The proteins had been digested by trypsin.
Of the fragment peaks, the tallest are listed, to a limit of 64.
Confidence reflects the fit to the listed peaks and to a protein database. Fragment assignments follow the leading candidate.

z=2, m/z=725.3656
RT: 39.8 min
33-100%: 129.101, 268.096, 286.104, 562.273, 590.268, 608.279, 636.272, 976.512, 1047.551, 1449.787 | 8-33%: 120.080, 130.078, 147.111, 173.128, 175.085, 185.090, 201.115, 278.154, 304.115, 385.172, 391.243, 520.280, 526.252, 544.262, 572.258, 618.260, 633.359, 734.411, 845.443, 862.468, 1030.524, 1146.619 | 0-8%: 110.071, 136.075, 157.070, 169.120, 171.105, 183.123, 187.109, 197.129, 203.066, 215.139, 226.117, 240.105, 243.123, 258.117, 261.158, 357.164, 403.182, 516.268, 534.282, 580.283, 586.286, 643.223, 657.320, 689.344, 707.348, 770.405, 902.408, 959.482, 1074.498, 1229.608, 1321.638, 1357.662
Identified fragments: 129.10 -> y1-H2O | 147.11 -> y1 | 203.07 -> b2 | 278.15 -> y2 | 286.10 -> b3-H2O | 304.12 -> b3 | 385.17 -> b4-H2O | 391.24 -> y3 | 403.18 -> b4 | 520.28 -> y4 | 633.36 -> y5 | 734.41 -> y6 | 845.44 -> y7-NH3 | 862.47 -> y7 | 959.48 -> y8-NH3 | 976.51 -> y8 | 1030.52 -> y9-NH3 | 1047.55 -> y9 | 1146.62 -> y10
Peptide: DSTVANQTLELMK, 99%
Molecular formula: C60H104N16O23S | Calculated monoisotopic mass: 1448.7181 Da | Cleavages seen: 11 of 12